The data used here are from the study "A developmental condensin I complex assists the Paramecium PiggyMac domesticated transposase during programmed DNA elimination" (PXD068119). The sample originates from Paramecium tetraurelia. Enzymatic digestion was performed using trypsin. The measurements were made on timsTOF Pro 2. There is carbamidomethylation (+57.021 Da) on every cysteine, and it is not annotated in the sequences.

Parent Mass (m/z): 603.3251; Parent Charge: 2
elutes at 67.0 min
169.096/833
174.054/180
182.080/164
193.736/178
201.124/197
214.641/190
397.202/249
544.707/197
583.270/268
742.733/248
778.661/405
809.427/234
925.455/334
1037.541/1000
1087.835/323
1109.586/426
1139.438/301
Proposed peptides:
1. PAIDLISFSDK, probability 70%
Fragment matches: [(169.096, "b2+"), (397.202, "b4+"), (583.270, "y5+"), (809.427, "y7+"), (1037.541, "y9+")]